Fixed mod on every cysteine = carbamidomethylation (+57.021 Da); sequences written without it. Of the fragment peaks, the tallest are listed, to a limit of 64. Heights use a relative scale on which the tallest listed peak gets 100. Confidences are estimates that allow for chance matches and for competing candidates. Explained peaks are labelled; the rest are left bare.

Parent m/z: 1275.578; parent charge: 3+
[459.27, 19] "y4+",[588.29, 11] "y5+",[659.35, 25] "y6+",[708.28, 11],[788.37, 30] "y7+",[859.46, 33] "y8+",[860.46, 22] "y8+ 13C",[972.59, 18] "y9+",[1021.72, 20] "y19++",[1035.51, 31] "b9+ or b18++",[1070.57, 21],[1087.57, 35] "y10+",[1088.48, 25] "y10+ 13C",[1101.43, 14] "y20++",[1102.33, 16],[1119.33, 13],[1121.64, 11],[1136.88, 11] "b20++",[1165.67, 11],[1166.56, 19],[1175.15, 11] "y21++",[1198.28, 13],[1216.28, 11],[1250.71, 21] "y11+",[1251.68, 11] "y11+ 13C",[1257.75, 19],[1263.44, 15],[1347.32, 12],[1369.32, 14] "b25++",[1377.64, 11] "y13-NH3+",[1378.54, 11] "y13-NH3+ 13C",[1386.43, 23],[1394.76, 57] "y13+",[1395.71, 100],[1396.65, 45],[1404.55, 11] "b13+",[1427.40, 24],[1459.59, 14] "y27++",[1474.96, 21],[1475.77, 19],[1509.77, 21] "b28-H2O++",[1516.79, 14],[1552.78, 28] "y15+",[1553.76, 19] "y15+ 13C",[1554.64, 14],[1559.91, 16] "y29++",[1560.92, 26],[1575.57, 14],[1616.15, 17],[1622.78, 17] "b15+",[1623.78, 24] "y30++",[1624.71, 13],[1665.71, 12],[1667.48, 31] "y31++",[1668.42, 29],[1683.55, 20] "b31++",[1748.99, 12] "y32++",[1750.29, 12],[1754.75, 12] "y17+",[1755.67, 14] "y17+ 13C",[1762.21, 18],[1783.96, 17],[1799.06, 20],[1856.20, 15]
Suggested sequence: VEVYSQSNKPGSQAFCWTSDGTGSYDIAEAEGVQR with an M+1 precursor, 70% / VEVYSQSNKPGSQ[Deamidated]AFCWTSDGTGSYDIAEAEGVQR, 15% / none of these, 15%
A deamidated peptide is hard to tell from a heavier isotope of the unmodified one.
Organism: Magallana gigas

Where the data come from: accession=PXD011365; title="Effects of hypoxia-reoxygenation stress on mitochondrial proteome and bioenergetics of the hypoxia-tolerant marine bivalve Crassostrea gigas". Sample source (organism): Magallana gigas. Sample details: material: gill mitochondria; extract: phosphoprotein-enriched mitochondrial proteins. Proteolysis: trypsin. Fragments were measured at unit resolution, so match them within 0.5 m/z.